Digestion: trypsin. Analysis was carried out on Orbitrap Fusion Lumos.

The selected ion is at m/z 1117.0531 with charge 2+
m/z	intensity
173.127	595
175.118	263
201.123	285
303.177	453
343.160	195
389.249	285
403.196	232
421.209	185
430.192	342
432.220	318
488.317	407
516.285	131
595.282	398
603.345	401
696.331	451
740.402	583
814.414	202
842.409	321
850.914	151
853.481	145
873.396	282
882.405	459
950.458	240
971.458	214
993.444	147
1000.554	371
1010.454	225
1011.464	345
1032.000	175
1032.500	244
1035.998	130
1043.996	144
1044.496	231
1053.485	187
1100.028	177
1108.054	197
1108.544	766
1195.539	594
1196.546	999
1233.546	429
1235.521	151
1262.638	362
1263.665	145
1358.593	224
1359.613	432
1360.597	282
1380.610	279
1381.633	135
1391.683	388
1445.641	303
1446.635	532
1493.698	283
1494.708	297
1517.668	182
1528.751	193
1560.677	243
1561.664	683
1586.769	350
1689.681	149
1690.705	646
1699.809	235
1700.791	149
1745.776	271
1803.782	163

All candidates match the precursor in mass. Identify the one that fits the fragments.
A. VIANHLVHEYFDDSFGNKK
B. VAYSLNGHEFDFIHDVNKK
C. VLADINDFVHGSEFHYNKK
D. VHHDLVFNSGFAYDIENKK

Pick B, VAYSLNGHEFDFIHDVNKK. b and y ions matched to peaks: 2 for A, 21 for B, 2 for C and 2 for D.

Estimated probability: 99%
Assigned peaks: 389.249 = y3 | 403.196 = b4-H2O | 421.209 = b4 | 488.317 = y4 | 516.285 = b5-H2O | 603.345 = y5 | 740.402 = y6 | 814.414 = a8 | 842.409 = b8 | 853.481 = y7 | 873.396 = b15++ | 950.458 = y16++ | 971.458 = b9 | 1000.554 = y8 | 1032.000 = y17++ | 1032.500 = y17++ 13C | 1043.996 = b18++ | 1044.496 = b18++ 13C | 1108.054 = precursor-H2O++ | 1108.544 = precursor-NH3++ | 1233.546 = b11 | 1262.638 = y10 | 1380.610 = b12 | 1391.683 = y11 | 1493.698 = b13 | 1494.708 = b13 13C | 1528.751 = y12 | 1699.809 = y14 | 1745.776 = b15
Probably mixed in: TVNDLEDSYGQQWTYEQR (2+, m/z 1116.49): 175.118 = y1 | 201.123 = b2 | 303.177 = y2 | 430.192 = b4 | 432.220 = y3 | 595.282 = y4 | 696.331 = y5 | 882.405 = y6 | 1195.539 = y9 | 1445.641 = y11